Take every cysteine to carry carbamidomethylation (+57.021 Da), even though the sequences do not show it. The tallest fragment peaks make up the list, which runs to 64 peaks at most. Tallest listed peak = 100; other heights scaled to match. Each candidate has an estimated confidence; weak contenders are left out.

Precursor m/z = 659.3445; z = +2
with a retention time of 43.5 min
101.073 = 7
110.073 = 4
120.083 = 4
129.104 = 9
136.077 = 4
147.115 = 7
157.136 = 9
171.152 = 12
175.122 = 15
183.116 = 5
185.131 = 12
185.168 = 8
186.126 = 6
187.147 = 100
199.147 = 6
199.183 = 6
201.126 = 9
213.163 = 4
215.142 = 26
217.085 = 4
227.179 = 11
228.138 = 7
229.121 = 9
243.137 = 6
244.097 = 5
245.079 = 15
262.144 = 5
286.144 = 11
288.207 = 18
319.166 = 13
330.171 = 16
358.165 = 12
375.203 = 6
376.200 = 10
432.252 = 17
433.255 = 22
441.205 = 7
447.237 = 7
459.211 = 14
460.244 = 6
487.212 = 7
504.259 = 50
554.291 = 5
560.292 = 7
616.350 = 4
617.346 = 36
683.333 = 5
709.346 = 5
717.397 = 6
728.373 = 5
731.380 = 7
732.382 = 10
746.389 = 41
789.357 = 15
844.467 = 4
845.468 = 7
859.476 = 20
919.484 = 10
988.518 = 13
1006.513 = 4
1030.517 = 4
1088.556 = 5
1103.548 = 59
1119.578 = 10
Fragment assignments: {"175.122": "y1 +R", "376.200": "y3 +SN", "447.237": "y4 +A", "504.259": "y5 +G", "617.346": "y6 +I", "746.389": "y7 +E", "859.476": "y8 +L", "988.518": "y9 +E", "1103.548": "y10 +D", "215.142": "b2 +TI", "330.171": "b3 +D", "459.211": "b4 +E", "728.373": "y7-18", "441.205": "b4-18", "554.291": "b5-18", "683.333": "b6-18", "187.147": "a2", "201.126": "internal-ID-28", "217.085": "internal-DE-28", "229.121": "internal-ID", "243.137": "internal-EL", "245.079": "internal-DE", "358.165": "internal-IDE", "487.212": "internal-DELE"}
Candidates, best first:
* TIDELEIGASNR, probability 99%
Mods: none
Calculated monoisotopic mass: 1316.6572 Da
Matched intensity: 60%
Bond coverage: 9 of 11
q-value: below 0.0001
Protein match: Cysteine--tRNA ligase (cysS, A0A2R7ZQV7)
Stretches of unproven order: T1-I2, S10-N11

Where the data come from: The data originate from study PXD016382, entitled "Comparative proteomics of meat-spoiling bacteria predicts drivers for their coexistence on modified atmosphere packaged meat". Sample details: material: bacterial cells; medium: meat simulation medium; time: exponential growth phase. The proteins were cleaved with trypsin. Mass spectrometer: Q Exactive HF-X. Fragmentation method: HCD.